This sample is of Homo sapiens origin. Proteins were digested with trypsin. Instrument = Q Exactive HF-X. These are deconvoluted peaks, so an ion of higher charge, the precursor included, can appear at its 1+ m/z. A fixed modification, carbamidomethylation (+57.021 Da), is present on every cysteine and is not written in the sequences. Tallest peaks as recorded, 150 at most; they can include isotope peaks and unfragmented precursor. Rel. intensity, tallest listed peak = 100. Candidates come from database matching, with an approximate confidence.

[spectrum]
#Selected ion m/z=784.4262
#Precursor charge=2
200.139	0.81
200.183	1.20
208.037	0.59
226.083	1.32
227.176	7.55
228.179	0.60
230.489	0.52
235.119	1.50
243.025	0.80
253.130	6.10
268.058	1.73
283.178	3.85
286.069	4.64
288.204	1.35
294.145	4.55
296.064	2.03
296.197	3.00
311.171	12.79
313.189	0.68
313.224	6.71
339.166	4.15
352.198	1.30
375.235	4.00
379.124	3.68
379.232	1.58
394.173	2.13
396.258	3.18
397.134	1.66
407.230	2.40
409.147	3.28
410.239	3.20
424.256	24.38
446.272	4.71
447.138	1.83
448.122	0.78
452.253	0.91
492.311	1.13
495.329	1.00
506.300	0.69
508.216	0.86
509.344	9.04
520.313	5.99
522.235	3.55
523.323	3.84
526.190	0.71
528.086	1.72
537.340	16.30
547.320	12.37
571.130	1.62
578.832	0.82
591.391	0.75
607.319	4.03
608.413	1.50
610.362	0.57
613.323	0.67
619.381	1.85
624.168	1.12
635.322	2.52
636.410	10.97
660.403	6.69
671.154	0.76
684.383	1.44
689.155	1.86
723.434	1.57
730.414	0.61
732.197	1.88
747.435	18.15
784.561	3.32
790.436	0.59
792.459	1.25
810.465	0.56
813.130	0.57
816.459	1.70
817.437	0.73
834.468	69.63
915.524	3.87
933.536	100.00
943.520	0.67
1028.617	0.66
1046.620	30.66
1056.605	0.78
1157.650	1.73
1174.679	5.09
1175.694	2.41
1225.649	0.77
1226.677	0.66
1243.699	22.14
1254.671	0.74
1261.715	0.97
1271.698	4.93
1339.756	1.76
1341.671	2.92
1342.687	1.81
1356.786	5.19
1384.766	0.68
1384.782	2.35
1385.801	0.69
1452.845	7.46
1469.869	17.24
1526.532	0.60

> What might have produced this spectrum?
LIS[Phospho]QIVSSITASLR
P(correct): 99%
Other possibilities: none

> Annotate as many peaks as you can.
933.536 = y9, 834.468 = y8, 1046.620 = y10, 424.256 = b4-H3PO4, 1243.699 = y12-H3PO4, 747.435 = y7, 537.340 = b5-H3PO4, 547.320 = y5, 636.410 = b6-H3PO4, 227.176 = b2, 660.403 = y6, 1356.786 = y13-H3PO4, 1174.679 = y11, 446.272 = y4, 607.319 = a5, 375.235 = y3, 915.524 = y9-H2O, 522.235 = b4, 409.147 = internal IS[Phospho]Q, 296.197 = b3-H3PO4, 1341.671 = y12, 635.322 = b5, 394.173 = b3, 296.064 = internal S[Phospho]Q, 1157.650 = y11-NH3, 816.459 = y8-H2O, 723.434 = b7-H3PO4, 288.204 = y2, 508.216 = internal S[Phospho]QIV, 578.832 = y11-H2O 2+, 817.437 = y8-NH3, 1028.617 = y10-H2O, 730.414 = y7-NH3, 228.179 = b2 M+1, 810.465 = b8-H3PO4

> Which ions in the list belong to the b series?
b2, b3, b4 and b5.

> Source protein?
Tubulin alpha-1B chain (TUBA1B, P68363), residues 230 to 243; the same sequence is also encoded elsewhere (other genes: 4).